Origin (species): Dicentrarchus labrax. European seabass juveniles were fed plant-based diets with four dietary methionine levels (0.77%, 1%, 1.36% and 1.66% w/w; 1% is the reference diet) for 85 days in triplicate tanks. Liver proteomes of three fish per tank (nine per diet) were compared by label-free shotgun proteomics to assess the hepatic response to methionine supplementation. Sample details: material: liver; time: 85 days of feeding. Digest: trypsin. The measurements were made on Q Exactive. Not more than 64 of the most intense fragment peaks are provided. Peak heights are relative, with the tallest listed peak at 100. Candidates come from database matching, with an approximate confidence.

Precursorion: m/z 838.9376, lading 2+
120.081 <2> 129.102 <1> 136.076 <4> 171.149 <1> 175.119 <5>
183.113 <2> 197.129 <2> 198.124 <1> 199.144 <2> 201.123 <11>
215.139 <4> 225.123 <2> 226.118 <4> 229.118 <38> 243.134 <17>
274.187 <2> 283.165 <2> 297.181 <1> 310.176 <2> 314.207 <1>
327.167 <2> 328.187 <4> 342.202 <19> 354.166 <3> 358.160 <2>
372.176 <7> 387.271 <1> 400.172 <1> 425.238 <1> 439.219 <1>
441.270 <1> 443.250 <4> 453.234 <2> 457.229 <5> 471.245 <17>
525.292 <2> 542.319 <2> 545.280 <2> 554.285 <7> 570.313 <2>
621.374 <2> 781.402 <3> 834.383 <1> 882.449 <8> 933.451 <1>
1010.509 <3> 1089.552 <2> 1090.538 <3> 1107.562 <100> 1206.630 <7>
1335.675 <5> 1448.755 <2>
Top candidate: VEIEVPQTC(cam)SFIVR (0.99)
PTMs: carbamidomethylation on C9; Formula: C74H121N19O23S; Mass error: +0.2 ppm; Intensity explained: 89%; Cleavages seen: 11 of 13; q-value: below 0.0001; Measured neutral mass: 1675.861 Da; Stretches of unproven order: V1-E2, S10-F11
Fragment matches:
ion	m/z
y1	175.119
y2	274.187
y3	387.271
y5	621.374
y6	781.402
y7	882.449
y8	1010.509
y9	1107.562
y9++	554.285
y10	1206.630
y11	1335.675
y12	1448.755
b2	229.118
b3	342.202
b4	471.245
b5	570.313
y9-H2O	1089.552
y9-NH3	1090.538
y9-H2O++	545.280
b4-H2O	453.234
a2	201.123
a3	314.207
a4	443.250
a5	542.319
internal VP	197.129
internal PQ-CO	198.124
internal EI-CO	215.139
internal EI-H2O	225.123
internal PQ	226.118
internal EI	243.134
internal PQT	327.167
internal EIE-H2O	354.166
internal EIE	372.176
imm. F	120.081